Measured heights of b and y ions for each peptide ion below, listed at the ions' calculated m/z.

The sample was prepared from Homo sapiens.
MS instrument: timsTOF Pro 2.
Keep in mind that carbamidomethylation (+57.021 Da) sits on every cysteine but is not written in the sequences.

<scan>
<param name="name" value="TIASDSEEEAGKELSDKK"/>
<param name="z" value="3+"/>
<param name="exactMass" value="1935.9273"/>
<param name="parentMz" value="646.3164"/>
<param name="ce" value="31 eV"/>
<m_z>275.208 452.759 575.267 609.778 725.357 782.870 826.386 861.905 918.447 975.547</m_z>
<relInt>181 230 303 336 281 221 290 1000 208 80</relInt>
<ion>"y_2" "y_8^2" "b_6" "b_12^2" "y_13^2" "y_14^2" "y_15^2" "y_16^2" "y_17^2" "y_9"</ion>
</scan>

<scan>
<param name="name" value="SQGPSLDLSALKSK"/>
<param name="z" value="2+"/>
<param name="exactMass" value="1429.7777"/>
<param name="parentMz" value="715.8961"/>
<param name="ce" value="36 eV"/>
<m_z>362.240 546.361 633.393 685.315 746.477 798.399 861.504 956.468 974.588 1061.620 1069.552 1158.673 1215.694</m_z>
<relInt>171 225 407 356 109 331 1000 229 313 196 436 189 244</relInt>
<ion>"y_3" "y_5" "y_6" "b_7" "y_7" "b_8" "y_8" "b_10" "y_9" "y_10" "b_11" "y_11" "y_12"</ion>
</scan>

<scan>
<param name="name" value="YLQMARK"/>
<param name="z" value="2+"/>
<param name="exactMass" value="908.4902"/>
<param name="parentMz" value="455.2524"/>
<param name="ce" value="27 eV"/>
<m_z>374.251 505.292 633.350 746.434 763.392</m_z>
<relInt>249 513 1000 252 278</relInt>
<ion>"y_3" "y_4" "y_5" "y_6" "b_6"</ion>
</scan>

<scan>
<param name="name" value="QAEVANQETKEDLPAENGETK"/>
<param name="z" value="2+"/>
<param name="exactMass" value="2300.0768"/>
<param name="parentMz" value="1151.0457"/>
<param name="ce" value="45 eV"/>
<m_z>499.251 548.267 613.294 741.353 845.400 1073.511 1343.607 1431.696</m_z>
<relInt>929 1000 91 475 939 727 889 374</relInt>
<ion>"b_5" "y_5" "b_6" "b_7" "y_8" "y_10" "b_12" "y_13"</ion>
</scan>

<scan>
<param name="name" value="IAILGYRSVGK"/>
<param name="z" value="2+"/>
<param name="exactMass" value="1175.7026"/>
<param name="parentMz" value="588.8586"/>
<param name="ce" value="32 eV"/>
<m_z>298.213 390.235 411.297 546.336 631.381 709.399 766.421 787.482 874.515 879.505 973.583 992.589 1030.604 1063.626</m_z>
<relInt>650 312 27 240 252 267 997 270 211 475 59 1000 214 223</relInt>
<ion>"b_3" "y_4" "b_4" "y_5" "b_6" "y_6" "y_7" "b_7" "b_8" "y_8" "b_9" "y_9" "b_10" "y_10"</ion>
</scan>

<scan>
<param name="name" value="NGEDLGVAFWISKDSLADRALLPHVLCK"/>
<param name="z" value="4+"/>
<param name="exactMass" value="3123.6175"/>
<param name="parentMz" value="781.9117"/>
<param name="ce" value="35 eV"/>
<m_z>301.114 377.207 416.141 420.228 519.296 529.225 603.861 656.355 696.893 766.873 854.464 866.492 866.931 903.421 918.512 962.028 1018.570 1111.609 1220.662</m_z>
<relInt>549 542 573 604 415 1000 604 610 549 360 152 933 140 878 500 598 384 872 482</relInt>
<ion>"b_3" "y_6^2" "b_4" "y_3" "y_4" "b_5" "y_10^2" "y_5" "y_12^2" "b_14^2" "y_15^2" "y_7" "b_16^2" "b_9" "y_16^2" "y_17^2" "y_18^2" "y_19^2" "y_21^2"</ion>
</scan>

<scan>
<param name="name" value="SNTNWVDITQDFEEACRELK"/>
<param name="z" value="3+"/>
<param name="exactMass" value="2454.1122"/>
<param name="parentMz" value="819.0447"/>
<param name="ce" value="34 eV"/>
<m_z>260.197 303.130 417.173 603.252 648.798 702.321 705.371 763.351 776.408 817.348 819.893 877.407 905.451 926.941 930.432 1019.981 1031.479 1077.002 1127.526 1184.547</m_z>
<relInt>145 312 514 280 386 468 199 383 362 138 302 496 270 1000 241 567 156 422 472 220</relInt>
<ion>"y_2" "b_3" "b_4" "b_5" "y_10^2" "b_6" "y_5" "y_12^2" "y_6" "b_7" "y_13^2" "y_14^2" "y_7" "y_15^2" "b_8" "y_16^2" "b_9" "y_17^2" "y_18^2" "y_19^2"</ion>
</scan>